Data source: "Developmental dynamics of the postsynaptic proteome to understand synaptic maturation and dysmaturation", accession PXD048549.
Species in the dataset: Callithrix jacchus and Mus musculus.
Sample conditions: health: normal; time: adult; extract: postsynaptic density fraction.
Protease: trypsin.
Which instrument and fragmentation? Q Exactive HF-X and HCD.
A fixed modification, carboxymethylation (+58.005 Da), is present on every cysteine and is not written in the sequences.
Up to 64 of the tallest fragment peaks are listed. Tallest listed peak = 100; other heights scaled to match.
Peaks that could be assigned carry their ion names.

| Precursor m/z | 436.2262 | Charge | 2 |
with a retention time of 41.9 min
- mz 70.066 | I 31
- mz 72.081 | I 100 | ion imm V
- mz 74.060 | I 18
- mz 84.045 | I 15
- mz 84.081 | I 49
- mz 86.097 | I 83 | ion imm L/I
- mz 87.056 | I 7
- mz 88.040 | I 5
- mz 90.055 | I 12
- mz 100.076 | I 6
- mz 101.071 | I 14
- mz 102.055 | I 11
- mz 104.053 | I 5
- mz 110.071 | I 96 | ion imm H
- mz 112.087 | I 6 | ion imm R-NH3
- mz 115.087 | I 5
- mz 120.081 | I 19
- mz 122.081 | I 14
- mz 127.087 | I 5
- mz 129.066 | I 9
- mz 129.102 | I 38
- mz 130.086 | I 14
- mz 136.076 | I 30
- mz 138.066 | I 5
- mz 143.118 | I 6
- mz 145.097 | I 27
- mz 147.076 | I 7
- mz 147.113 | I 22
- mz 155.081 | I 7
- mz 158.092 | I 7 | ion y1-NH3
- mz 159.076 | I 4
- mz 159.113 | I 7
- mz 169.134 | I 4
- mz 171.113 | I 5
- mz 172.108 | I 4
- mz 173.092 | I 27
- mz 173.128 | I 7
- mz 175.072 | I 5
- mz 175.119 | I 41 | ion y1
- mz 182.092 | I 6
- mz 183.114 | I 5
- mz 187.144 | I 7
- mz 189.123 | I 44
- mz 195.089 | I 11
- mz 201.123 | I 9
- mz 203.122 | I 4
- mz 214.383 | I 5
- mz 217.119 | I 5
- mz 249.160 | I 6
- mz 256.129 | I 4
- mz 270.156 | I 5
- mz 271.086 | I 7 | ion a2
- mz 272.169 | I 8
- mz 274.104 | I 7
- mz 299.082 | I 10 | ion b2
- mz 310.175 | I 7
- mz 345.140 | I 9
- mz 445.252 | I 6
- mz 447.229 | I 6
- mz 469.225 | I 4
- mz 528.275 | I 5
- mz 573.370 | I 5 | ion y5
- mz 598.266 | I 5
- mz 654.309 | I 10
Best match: HCVSVLR, probability 0.55